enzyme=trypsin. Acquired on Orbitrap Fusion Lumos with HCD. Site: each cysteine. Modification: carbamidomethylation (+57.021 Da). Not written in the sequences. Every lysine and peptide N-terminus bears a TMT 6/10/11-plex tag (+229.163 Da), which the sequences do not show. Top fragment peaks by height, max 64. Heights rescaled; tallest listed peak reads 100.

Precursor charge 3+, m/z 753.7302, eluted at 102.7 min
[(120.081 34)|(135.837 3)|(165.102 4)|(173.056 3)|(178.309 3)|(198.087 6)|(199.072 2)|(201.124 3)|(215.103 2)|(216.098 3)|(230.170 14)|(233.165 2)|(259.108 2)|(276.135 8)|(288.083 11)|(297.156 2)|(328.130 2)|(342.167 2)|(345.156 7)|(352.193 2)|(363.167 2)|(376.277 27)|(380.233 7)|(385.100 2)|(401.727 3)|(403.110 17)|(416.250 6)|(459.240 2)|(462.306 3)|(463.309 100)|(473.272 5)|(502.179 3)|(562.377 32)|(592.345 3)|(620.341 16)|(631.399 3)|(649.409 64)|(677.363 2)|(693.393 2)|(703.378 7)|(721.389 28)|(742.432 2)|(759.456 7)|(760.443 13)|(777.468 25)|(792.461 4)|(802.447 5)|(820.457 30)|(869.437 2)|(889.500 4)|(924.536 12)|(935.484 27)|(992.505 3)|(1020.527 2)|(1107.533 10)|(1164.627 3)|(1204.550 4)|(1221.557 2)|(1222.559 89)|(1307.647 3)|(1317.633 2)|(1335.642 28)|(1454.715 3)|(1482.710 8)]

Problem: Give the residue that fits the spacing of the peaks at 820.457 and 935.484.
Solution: The spacing of 115.027 matches aspartate (D), whose residue mass is 115.027.

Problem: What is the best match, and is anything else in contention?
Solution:
1) WGFTVDGDDLFQSVSK	0.99

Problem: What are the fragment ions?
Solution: 376.277 (y1+); 463.309 (y2+); 562.377 (y3+); 649.409 (y4+); 777.468 (y5+); 924.536 (y6+); 416.250 (b1+); 473.272 (b2+); 620.341 (b3+); 721.389 (b4+); 820.457 (b5+); 935.484 (b6+); 992.505 (b7+); 1107.533 (b8+); 1222.559 (b9+); 1335.642 (b10+); 1482.710 (b11+); 631.399 (y4-H2O+); 759.456 (y5-H2O+); 760.443 (y5-NH3+); 380.233 (y5-H2O++); 703.378 (b4-H2O+); 802.447 (b5-H2O+); 1204.550 (b9-H2O+); 1317.633 (b10-H2O+); 592.345 (a3+); 693.393 (a4+); 792.461 (a5+); 1307.647 (a10+); 1454.715 (a11+); 173.056 (int. DG); 198.087 (int. QS-H2O); 201.124 (int. TV); 215.103 (int. VD); 216.098 (int. QS); 276.135 (int. FQ); 288.083 (int. DGD); 345.156 (int. FQS-H2O); 363.167 (int. FQS); 403.110 (int. DGDD); 120.081 (immonium F); 230.170 (intact tag)

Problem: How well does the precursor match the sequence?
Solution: From the calculated m/z, 753.7281, an error of +2.8 ppm follows.

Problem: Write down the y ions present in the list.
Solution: y1, y2, y3, y4, y5 and y6.